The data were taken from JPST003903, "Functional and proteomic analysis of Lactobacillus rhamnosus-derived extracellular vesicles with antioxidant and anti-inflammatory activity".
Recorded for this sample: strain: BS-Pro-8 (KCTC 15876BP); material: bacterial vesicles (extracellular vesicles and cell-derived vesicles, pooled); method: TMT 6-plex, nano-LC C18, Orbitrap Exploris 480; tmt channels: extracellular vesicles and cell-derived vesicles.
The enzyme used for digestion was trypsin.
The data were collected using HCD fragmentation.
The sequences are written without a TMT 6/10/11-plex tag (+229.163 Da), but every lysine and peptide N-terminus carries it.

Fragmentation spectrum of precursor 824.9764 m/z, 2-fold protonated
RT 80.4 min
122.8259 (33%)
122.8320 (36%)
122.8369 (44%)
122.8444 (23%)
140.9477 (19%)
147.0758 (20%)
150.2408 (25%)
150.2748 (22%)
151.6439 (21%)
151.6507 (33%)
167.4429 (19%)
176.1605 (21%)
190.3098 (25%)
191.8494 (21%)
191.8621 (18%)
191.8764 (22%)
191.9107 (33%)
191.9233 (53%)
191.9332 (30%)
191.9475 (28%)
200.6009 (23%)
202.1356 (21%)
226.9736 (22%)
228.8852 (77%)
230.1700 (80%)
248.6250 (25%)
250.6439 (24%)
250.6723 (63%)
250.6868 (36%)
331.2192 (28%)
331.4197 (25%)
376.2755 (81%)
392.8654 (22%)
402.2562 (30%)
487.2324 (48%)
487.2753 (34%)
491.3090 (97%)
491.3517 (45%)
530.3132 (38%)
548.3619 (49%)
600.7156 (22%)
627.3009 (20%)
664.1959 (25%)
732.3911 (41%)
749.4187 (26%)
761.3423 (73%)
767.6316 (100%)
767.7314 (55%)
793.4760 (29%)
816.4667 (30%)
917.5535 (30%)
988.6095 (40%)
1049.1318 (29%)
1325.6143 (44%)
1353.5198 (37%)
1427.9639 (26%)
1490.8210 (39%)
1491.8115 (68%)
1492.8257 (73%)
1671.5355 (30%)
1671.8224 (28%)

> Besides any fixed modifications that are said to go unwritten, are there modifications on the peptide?
No modification to report.

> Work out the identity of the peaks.
376.2755 is y1 +K | 548.3619 is y3 +TA | 917.5535 is y6 +QQL | 988.6095 is y7 +A | 331.2192 is b1 +T | 402.2562 is b2 +A | 530.3132 is b3 +Q | 732.3911 is b5 +MA | 816.4667 is precursor-NH3++ | 230.1700 is cleaved tag

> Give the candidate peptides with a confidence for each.
TAQMAQQLTAK (confidence 99%)

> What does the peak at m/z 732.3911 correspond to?
Assignment for m/z 732.3911: b5, i.e. the first 5 residues (TAQMA), charge 1+.